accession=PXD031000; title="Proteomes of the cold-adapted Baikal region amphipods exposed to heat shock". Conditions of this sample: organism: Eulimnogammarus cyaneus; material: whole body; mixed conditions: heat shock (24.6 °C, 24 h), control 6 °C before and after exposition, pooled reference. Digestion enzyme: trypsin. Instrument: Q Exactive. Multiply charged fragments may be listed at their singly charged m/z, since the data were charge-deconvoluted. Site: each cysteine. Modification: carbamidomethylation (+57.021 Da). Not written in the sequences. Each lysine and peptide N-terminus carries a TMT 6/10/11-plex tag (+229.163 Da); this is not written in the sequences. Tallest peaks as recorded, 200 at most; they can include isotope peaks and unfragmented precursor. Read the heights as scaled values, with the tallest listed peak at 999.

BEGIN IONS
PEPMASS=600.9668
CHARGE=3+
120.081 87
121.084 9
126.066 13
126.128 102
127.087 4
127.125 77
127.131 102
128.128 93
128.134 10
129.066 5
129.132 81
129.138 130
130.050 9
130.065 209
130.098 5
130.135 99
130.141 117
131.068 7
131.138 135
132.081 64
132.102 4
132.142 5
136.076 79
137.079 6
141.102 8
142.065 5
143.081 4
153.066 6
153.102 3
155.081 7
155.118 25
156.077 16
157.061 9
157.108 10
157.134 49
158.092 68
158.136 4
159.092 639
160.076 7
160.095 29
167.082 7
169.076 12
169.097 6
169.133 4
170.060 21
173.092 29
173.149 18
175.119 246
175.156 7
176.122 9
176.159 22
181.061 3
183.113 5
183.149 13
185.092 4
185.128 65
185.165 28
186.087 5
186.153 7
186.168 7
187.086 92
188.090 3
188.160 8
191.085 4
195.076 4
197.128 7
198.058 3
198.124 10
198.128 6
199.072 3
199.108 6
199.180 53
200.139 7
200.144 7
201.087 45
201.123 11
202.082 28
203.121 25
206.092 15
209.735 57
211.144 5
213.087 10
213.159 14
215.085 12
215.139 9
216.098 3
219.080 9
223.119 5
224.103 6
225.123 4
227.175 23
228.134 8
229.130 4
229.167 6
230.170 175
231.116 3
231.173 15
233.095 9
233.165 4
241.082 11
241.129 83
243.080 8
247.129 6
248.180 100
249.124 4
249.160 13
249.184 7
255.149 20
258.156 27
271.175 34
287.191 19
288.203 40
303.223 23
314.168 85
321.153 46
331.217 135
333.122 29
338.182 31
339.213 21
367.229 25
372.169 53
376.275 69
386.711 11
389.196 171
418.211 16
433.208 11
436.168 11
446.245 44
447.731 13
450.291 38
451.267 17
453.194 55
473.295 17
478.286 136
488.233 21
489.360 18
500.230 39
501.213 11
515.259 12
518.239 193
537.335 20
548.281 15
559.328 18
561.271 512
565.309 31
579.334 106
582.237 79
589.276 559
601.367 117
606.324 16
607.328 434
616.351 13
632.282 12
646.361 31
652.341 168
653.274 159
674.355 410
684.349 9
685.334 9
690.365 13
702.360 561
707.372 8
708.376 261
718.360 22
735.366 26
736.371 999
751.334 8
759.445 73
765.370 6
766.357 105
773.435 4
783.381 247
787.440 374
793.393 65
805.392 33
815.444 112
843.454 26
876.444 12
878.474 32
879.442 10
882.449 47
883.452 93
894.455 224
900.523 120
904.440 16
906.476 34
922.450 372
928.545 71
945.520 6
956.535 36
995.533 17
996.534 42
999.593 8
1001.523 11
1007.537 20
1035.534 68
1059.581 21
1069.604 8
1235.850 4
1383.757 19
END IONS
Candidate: TFEEWLLAEM(+15.99)MR, probability 50% or TFEEWLLAEMM(+15.99)R, probability 45%
The doubt is over which residue is modified.
Observed mass: 1799.879 Da
Peak labels, assuming the first:
imm(F): 120.081
imm(F) isotope: 121.084
reporter: 126.128
reporter: 127.125
reporter: 127.131
reporter: 128.128
reporter: 128.134
reporter: 129.132
reporter: 129.138
reporter: 130.135
reporter: 130.141
reporter: 131.138
reporter isotope: 132.142
y(1)-H2O: 157.108
internal LA-CO: 157.134
y(1)-NH3: 158.092
internal LA-CO isotope: 158.136
imm(W): 159.092
imm(W) isotope: 160.095
internal AE-CO: 173.092
y(1): 175.119
y(1) isotope: 176.122
internal LA: 185.128
internal LL-CO: 199.180
internal AE: 201.087
internal LL: 227.175
tag ion: 230.170
tag ion isotope: 231.173
a(1): 303.223
internal LAE: 314.168
b(1): 331.217
y(3)-CH4SO: 389.196
y(3)-NH3: 436.168
a(2): 450.291
y(3): 453.194
b(2): 478.286
y(4)-CH4SO: 518.239
a(3): 579.334
y(4): 582.237
y(9)-NH3 2+: 589.276
b(3): 607.328
y(5): 653.274
y(6)-CH4SO: 702.360
a(4): 708.376
b(4)-H2O: 718.360
b(4): 736.371
y(6): 766.357
y(7)-CH4SO: 815.444
y(7): 879.442
a(5): 894.455
b(5)-H2O: 904.440
b(5): 922.450
y(8)-CH4SO: 1001.523
a(6): 1007.537
b(6): 1035.534